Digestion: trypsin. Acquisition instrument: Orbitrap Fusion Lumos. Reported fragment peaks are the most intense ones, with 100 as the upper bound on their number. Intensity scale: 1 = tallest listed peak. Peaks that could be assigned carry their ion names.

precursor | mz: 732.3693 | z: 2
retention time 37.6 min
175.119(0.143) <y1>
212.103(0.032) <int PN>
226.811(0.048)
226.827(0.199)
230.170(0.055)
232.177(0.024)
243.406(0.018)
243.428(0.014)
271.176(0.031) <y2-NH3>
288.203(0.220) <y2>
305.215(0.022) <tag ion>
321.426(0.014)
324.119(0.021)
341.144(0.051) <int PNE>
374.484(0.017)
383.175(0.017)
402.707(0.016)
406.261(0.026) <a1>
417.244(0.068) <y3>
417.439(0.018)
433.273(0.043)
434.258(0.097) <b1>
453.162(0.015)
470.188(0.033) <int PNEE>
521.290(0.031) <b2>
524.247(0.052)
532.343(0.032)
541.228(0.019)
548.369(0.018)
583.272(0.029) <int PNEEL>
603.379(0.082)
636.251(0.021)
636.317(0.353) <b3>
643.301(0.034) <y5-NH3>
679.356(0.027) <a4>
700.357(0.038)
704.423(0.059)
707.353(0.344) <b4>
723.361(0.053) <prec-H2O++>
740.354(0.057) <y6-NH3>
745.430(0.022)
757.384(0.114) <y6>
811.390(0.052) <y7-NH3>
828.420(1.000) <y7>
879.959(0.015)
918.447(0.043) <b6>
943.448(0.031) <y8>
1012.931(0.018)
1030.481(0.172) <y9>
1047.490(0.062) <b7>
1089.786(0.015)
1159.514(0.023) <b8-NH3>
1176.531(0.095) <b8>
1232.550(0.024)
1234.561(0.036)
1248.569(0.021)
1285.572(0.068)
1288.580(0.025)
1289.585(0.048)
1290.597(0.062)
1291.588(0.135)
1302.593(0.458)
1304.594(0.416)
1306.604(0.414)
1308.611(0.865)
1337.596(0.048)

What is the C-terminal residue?
R, that is, arginine.

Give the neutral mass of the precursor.
1462.724 Da, which is the difference m/z − 1.00728 multiplied by 2.

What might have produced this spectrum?
* [TMTpro]-ESDAPNEELR (0.99)

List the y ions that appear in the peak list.
y1, y2, y3, y6, y7, y8 and y9.